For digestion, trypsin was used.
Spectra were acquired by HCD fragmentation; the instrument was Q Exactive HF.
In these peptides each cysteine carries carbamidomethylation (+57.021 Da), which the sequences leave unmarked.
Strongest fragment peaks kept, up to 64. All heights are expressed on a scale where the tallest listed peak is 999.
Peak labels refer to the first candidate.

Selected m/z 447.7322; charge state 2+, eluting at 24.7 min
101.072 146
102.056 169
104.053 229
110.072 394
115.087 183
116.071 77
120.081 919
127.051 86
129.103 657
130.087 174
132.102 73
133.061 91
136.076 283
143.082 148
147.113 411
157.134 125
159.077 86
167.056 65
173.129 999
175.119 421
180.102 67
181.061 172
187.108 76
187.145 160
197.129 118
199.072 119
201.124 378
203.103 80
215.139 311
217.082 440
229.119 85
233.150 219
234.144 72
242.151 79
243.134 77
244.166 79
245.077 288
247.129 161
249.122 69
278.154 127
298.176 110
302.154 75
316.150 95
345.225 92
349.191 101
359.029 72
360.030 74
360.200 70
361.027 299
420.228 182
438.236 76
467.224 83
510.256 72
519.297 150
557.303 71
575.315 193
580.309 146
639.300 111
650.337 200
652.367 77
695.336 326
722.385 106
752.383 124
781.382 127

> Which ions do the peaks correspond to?
imm(F) at 120.081, y1-H2O at 129.103, y1 at 147.113, a2 at 115.087, y1-NH3 at 130.087, imm(E) at 102.056, b2 at 143.082, y6 at 752.383, y5 at 639.300, y2 at 234.144, y4 at 510.256

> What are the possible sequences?
- AALEEFSK, probability 99%

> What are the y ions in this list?
y1, y2, y4, y5 and y6.

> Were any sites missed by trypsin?
The peptide contains none.

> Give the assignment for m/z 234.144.
The annotation at m/z 234.144 is y2, which stands for the last 2 residues (SK), charge 1+.